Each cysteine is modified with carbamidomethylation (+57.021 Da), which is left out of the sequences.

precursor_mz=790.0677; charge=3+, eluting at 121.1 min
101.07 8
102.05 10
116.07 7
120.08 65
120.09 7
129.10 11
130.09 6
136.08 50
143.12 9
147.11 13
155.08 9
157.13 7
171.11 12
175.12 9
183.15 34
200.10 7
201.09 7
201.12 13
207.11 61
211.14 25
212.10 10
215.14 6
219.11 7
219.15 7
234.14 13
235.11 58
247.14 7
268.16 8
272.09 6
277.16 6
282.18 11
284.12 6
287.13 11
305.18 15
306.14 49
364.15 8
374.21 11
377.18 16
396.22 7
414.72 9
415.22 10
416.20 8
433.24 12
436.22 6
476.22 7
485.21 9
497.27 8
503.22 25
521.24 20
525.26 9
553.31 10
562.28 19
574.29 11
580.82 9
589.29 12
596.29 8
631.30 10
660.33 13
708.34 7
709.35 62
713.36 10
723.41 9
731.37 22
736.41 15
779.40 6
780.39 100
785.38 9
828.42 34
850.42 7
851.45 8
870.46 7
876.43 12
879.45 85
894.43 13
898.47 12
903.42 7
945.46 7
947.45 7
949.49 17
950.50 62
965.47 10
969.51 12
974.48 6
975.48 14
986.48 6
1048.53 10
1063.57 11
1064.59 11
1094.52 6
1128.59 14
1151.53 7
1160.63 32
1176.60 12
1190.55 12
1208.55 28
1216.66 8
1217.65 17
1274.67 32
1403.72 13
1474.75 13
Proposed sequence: SFAAGSPLYAEGGPLAVAFEQASK, 0.99
PTMs: none | Elemental formula: C108H162N26O34 | Error: +2.8 ppm | Explained intensity: 74% | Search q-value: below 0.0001 | Observed mass: 2367.181 Da
Labelled peaks:
| m/z | ion |
|---|---|
| 101.07 | immonium Q |
| 102.05 | immonium E |
| 120.08 | immonium F |
| 129.10 | y1-18 |
| 130.09 | y1-17 |
| 136.08 | immonium Y |
| 143.12 | internal AV-28 |
| 147.11 | y1 |
| 155.08 | internal GP |
| 171.11 | internal AV |
| 183.15 | internal PL-28 |
| 200.10 | internal QA |
| 201.09 | internal AE |
| 207.11 | a2 |
| 211.14 | internal PL |
| 212.10 | internal GGP |
| 219.11 | internal FA |
| 234.14 | y2 |
| 235.11 | b2 |
| 268.16 | internal GPL |
| 282.18 | internal PLA |
| 287.13 | internal QAS |
| 305.18 | y3 |
| 306.14 | b3 |
| 364.15 | internal YAE |
| 374.21 | internal PLY |
| 377.18 | b4 |
| 416.20 | b5-18 |
| 433.24 | y4 |
| 476.22 | internal AFEQ |
| 503.22 | b6-18 |
| 521.24 | b6 |
| 562.28 | y5 |
| 574.29 | internal PLYAE |
| 580.82 | y11^2 |
| 709.35 | y6 |
| 713.36 | b8-18 |
| 731.37 | b8 |
| 780.39 | y7 |
| 876.43 | b9-18 |
| 879.45 | y8 |
| 894.43 | b9 |
| 947.45 | b10-18 |
| 950.50 | y9 |
| 965.47 | b10 |
| 1063.57 | y10 |
| 1094.52 | b11 |
| 1151.53 | b12 |
| 1160.63 | y11 |
| 1190.55 | b13-18 |
| 1208.55 | b13 |
| 1217.65 | y12 |
| 1274.67 | y13 |
| 1403.72 | y14 |
| 1474.75 | y15 |

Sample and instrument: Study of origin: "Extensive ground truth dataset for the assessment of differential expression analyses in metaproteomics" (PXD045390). Protein digestion was performed with trypsin. Setup: Orbitrap Exploris 480, HCD.